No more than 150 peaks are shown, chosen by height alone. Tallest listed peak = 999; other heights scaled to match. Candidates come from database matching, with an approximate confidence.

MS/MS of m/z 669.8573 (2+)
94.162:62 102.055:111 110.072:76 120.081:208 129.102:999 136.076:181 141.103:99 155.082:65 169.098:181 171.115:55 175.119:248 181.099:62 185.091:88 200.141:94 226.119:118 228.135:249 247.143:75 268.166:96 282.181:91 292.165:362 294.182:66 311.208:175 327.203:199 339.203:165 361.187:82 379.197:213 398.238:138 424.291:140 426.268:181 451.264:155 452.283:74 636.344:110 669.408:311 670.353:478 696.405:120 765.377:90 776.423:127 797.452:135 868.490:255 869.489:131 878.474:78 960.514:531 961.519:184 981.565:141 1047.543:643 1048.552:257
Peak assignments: 175.119: y1+; 451.264: y3+; 776.423: y6+; 960.514: y8+; 1047.543: y9+; 292.165: b2+; 379.197: b3+; 361.187: b3-H2O+; 136.076: Y immonium; 961.519: y8+ 13C; 1048.552: y9+ 13C
ID: YKSPSPLDYLR
Est. probability: 0.99
Modified residues: none | Molecular formula: C62H95N15O18 | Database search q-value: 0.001 | Protein match: Kynurenine 3-monooxygenase (KMO, A0A3Q1M294) | Precursor neutral mass: 1337.700 Da | Order not shown by the fragments: Y1-K2, P4-S5, P6-D8, Y9-L10

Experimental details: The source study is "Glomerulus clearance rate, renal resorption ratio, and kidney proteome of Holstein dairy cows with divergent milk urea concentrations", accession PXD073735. Organism(s): Bos taurus. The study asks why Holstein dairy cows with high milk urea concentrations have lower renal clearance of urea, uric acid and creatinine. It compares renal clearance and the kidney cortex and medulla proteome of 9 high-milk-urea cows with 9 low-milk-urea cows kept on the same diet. Sample conditions: strain: German Holstein; material: kidney cortex and medulla; medium: total mixed ration, 15% crude protein. Protease used: trypsin. The instrument in this experiment was Q Exactive HF.